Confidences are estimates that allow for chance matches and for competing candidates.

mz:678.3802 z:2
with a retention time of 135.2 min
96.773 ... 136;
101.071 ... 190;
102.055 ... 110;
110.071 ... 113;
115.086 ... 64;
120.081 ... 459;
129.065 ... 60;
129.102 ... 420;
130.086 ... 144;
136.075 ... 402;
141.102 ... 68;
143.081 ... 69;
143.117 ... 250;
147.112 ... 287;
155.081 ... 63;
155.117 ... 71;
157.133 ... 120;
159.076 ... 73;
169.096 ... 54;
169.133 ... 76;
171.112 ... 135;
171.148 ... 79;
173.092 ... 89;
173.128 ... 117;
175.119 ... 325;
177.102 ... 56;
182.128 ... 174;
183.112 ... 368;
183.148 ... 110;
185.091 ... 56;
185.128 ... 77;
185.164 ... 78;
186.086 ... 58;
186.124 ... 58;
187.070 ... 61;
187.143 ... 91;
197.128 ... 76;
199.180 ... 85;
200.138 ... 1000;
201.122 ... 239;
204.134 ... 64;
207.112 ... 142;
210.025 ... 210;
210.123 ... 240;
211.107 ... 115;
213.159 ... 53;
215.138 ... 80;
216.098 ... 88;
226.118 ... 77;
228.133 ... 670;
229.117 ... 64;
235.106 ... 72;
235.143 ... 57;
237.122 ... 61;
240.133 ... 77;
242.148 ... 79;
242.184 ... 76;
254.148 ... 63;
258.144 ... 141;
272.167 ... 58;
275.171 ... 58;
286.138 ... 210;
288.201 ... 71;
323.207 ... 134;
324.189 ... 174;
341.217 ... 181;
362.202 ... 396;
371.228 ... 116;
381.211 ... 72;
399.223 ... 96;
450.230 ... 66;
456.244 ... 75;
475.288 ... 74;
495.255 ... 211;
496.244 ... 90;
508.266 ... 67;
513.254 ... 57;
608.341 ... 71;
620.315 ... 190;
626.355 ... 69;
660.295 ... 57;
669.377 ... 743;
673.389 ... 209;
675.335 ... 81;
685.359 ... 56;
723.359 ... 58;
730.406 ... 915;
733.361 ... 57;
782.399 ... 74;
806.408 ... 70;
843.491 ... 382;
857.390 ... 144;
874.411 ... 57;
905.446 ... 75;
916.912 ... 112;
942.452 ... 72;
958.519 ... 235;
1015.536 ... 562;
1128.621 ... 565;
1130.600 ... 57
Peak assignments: y1 (147.112), y2 (275.171), y3 (362.202), y4 (475.288), y6 (673.389), y7 (730.406), y8 (843.491), y9 (958.519), y10 (1015.536), y11 (1128.621), b2 (228.133), b3 (341.217), b6 (626.355), y1-H2O (129.102), y1-NH3 (130.086), y2-NH3 (258.144), b2-H2O (210.123), b2-NH3 (211.107), b3-H2O (323.207), b3-NH3 (324.189), b4-NH3 (381.211), b5-H2O (495.255), b6-H2O (608.341), a1 (101.071), a2 (200.138), prec-H2O++ (669.377), internal-LG-CO (143.117), internal-GP (155.081), internal-LG (171.112), internal-IS-CO (173.128), internal-IS-H2O (183.112), internal-VL-CO (185.164), internal-TI-CO (187.143), internal-TI-H2O (197.128), internal-IS (201.122), internal-VL (213.159), internal-TI (215.138), internal-SQ (216.098), internal-N[+0.9840]L (229.117), internal-LGN[+0.9840] (286.138), internal-LGN[+0.9840]L (399.223)
Interpretation: QVLGN[+0.9840]LGPTISQK - 0.99
Elemental formula: C59H102N16O20
Monoisotopic mass: 1354.7456 Da
Intensity explained: 64%
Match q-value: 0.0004
Observed mass: 1354.746 Da
Order not shown by the fragments: Q1-V2, P8-T9

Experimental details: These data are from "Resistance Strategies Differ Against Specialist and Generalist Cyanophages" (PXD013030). Sample conditions: organism: Synechococcus; treatment: cyanophage infection. The digestion used trypsin. Fragmentation: HCD; instrument: Q Exactive.